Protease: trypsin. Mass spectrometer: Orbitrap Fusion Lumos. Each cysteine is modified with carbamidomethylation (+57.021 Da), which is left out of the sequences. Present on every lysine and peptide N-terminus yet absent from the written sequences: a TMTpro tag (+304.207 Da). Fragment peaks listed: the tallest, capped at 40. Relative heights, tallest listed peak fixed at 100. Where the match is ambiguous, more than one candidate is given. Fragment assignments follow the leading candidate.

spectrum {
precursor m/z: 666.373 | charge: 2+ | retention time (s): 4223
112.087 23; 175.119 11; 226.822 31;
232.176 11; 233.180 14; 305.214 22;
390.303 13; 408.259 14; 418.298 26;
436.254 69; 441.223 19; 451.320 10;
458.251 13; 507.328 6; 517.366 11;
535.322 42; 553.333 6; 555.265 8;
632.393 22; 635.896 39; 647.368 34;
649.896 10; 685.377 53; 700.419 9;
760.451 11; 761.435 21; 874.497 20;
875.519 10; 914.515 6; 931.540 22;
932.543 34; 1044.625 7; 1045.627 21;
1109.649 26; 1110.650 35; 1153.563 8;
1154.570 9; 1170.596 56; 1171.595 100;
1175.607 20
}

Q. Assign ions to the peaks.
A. 175.119 = y1 | 458.251 = y3 | 685.377 = y5 | 647.368 = b4 | 760.451 = b5 | 874.497 = b6 | 441.223 = y3-NH3 | 555.265 = y4-NH3 | 112.087 = immonium R-NH3 | 305.214 = whole tag

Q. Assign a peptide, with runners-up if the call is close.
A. {"GGLDINPWR": "very strong, 99%"}

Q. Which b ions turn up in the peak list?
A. b4, b5 and b6.